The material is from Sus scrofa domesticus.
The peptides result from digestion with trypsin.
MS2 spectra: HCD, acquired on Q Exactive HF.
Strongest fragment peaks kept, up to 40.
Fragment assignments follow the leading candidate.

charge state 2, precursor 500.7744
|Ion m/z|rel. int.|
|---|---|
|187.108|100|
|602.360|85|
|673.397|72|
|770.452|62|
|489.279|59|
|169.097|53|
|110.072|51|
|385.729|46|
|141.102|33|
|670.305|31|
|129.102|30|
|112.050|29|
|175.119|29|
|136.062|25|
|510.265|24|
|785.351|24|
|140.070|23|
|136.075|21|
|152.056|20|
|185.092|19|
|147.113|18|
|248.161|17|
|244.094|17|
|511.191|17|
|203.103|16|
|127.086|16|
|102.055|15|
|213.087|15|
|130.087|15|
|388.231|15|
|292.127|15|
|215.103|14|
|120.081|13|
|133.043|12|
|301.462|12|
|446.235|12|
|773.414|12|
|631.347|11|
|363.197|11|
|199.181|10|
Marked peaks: y1 at 175.119 | y3 at 388.231 | y4 at 489.279 | y5 at 602.360 | y6 at 673.397 | y7 at 770.452 | y7 2+ at 385.729 | b2-H2O at 213.087 | a1 at 102.055 | a2 at 203.103
Top candidate: ETPALTVNR (confidence 99%)
Mods: none
Calculated monoisotopic mass: 999.5349 Da
Backbone bonds with an ion: 6 of 8
Measured neutral mass: 999.534 Da